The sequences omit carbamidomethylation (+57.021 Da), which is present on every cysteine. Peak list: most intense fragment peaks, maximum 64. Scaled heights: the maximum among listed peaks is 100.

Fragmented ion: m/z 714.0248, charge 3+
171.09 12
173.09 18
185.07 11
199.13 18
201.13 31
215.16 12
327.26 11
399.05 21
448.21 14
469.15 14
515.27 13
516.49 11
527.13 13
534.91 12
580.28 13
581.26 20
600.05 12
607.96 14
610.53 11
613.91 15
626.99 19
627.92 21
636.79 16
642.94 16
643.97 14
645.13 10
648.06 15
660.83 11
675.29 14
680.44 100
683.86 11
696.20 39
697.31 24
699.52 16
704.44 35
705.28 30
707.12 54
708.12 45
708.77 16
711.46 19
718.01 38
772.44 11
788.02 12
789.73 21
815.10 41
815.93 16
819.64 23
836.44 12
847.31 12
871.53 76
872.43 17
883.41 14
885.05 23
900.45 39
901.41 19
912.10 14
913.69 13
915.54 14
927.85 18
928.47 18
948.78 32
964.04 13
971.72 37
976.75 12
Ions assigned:
772.44	y16(2+)
836.44	y18(2+)
171.09	b2
327.26	b3
469.15	b5
883.41	b11
815.10	b18(2+)
900.45	b20(2+)
948.78	b21(2+)
Possible identities: {"GIRAAGAGASAPSTQATCNGPPK": 0.45, "TPSLITDYREYHTDTTVK": 0.15, "anything else": 0.40}
The fragments do not clearly separate these candidates.
Neutral mass: 2139.053 Da

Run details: Origin (species): Mus musculus. Experimental condition: strain: E14 embryonic stem cells; material: nuclear extract; genotype: endogenous N-terminal FLAG-HA-tagged Kat6b; treatment: FLAG affinity purification, bait KAT6B; extract: anti-FLAG pull-down eluate, in-gel trypsin digest. The proteins had been digested by trypsin. Instrument: Orbitrap Fusion Lumos (fragmentation by HCD). Fragment masses are of low resolution, good to about 0.5 m/z.